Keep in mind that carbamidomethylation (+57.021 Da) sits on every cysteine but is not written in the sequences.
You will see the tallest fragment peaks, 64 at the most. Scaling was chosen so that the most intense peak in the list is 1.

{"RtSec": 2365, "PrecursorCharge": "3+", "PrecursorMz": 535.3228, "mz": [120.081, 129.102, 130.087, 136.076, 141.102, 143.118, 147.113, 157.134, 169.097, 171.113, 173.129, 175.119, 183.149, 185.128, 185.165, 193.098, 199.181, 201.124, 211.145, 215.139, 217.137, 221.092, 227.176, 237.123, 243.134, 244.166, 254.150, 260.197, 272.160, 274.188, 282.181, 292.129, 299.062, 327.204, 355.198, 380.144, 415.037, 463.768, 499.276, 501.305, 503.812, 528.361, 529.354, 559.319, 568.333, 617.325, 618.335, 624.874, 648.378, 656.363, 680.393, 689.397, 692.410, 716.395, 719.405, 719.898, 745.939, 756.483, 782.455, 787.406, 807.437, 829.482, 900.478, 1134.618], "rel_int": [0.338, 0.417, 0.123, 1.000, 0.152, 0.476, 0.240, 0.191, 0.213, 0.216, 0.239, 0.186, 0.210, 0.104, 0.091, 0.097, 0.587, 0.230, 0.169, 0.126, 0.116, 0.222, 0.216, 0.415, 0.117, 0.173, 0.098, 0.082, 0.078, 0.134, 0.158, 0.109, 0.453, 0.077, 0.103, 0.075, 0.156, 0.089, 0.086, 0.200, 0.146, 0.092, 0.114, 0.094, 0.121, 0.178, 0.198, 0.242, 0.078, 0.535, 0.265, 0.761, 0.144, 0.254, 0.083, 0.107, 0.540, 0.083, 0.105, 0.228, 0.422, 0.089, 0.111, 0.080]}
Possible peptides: unidentified
Precursor neutral mass: 1602.947 Da

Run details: Cleavage enzyme: trypsin.